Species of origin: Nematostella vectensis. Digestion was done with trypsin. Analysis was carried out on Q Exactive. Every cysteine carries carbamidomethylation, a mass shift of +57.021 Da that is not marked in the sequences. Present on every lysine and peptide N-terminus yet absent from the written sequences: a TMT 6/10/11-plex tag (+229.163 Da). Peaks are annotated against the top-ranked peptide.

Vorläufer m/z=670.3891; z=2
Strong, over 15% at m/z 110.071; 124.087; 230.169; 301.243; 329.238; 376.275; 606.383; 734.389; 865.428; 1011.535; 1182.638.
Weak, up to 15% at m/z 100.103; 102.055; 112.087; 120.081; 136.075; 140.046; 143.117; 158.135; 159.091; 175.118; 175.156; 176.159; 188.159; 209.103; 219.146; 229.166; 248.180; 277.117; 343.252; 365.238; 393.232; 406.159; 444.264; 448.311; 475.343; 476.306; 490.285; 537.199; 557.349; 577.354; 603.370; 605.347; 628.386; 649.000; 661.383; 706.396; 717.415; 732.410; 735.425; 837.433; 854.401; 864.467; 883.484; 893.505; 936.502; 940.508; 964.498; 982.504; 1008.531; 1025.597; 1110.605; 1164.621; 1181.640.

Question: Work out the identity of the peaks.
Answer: 376.275: y1 +K, 475.343: y2 +V, 606.383: y3 +M, 735.425: y4 +E, 864.467: y5 +E, 1011.535: y6 +F, 329.238: b1 +V, 476.306: b2 +F, 605.347: b3 +E, 734.389: b4 +E, 865.428: b5 +M, 964.498: b6 +V, 717.415: y4-H2O, 301.243: a1, 448.311: a2, 577.354: a3, 706.396: a4, 837.433: a5, 936.502: a6, 661.383: parent-H2O^2, 406.159: internal-FEE, 537.199: internal-FEEM, 102.055: imm. E, 120.081: imm. F, 230.169: cleaved tag

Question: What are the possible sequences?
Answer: VFEEMVK (prob. 0.99)

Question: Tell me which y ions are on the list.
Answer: y1, y2, y3, y4, y5 and y6.

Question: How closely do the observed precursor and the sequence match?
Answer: Expected m/z 670.3884; deviation +1.0 ppm.